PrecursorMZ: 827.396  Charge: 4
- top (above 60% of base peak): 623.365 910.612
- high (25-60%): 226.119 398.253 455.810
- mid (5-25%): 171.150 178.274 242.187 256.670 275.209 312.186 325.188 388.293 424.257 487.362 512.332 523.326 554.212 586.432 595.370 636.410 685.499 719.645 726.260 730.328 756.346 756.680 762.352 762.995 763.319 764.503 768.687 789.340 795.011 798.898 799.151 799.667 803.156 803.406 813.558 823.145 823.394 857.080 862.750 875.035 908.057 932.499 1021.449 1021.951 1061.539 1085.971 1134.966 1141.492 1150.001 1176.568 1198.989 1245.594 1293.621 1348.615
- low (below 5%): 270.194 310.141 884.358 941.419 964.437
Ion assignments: 275.21 = y2 +KK | 388.29 = y3 +L | 487.36 = y4 +V | 586.43 = y5 +V | 685.50 = y6 +V | 813.56 = y7 +Q | 910.61 = y8 +P | 455.81 = y8^2 | 270.19 = b2 +RI | 398.25 = b3 +Q | 623.37 = b5 +PQ | 312.19 = b5^2 | 932.50 = b8 +PPD | 1061.54 = b9 +E | 1176.57 = b10 +D | 1348.62 = b12 +GD | 884.36 = b15^2 +HS(+79.97)D | 1134.97 = b19^2 | 1198.99 = b20^2 +Q | 799.67 = b20^3 | 1293.62 = y23-H3PO4^2 | 1021.45 = b18-H3PO4^2 | 1085.97 = b19-H3PO4^2 | 1150.00 = b20-H3PO4^2 | 595.37 = a5 | 823.15 = prec-NH3^4 | 226.12 = int. QP | 242.19 = int. LK | 310.14 = int. PPD | 325.19 = int. PQV | 424.26 = int. PQVV | 523.33 = int. PQVVV | 554.21 = int. PPDED | 636.41 = int. PQVVVL | 823.39 = prec-NH3^4 isotope | 1021.95 = b18-H3PO4^2 isotope
Possible identities:
#1 RIQPQPPDEDGDHS(+79.97)DKEDEQPQVVVLKK, confident, 99%
Modifications: phosphorylation on S14 | Calculated monoisotopic mass: 3305.5565 Da | Measured neutral mass: 3305.555 Da

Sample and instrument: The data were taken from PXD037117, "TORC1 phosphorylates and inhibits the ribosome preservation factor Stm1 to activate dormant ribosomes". The study covers Saccharomyces cerevisiae and Homo sapiens. Experimental condition: extract: phosphopeptides (Fe(III)-IMAC enrichment). Acquired on Orbitrap Fusion Lumos.